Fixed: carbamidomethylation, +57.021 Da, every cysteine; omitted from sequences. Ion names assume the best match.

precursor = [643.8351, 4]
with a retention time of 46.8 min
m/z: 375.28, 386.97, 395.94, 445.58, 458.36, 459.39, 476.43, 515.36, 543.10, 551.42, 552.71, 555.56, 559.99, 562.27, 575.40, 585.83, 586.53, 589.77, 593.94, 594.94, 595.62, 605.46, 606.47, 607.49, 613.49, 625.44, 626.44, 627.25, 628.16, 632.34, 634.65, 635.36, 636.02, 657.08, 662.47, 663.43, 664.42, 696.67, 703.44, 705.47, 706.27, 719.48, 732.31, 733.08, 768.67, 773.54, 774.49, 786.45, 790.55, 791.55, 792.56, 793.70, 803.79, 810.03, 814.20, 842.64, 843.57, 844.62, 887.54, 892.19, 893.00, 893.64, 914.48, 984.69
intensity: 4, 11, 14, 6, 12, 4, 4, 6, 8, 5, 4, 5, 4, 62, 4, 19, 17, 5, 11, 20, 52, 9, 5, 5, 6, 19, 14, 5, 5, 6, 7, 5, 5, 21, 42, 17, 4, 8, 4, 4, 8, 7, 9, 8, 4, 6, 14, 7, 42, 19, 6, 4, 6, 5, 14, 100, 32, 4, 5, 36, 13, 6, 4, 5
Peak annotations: y4 458.36, y5 605.46, y6 662.47, y7 790.55, y7²⁺ 395.94, b9 893.64, b16²⁺ 814.20, b16³⁺ 543.10, b17²⁺ 842.64, b17³⁺ 562.27, b18²⁺ 892.19, b20²⁺ 984.69, y7-NH3 773.54, y4 13C 459.39, y6 13C 663.43, y7 13C 791.55
Rank 1: VGAVN(deam)ADKHQSLGGQYGVQGFPTIK, probability 80%; else another sequence or form, probability 20%

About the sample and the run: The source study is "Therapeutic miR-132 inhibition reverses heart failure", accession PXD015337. The sample analysed here came from Rattus norvegicus. Sample details: material: neonatal rat cardiomyocytes, membrane protein fraction. Protease for the digest: trypsin. Data acquired on Orbitrap Fusion Lumos. The fragment scans are low resolution (about ±0.5 m/z).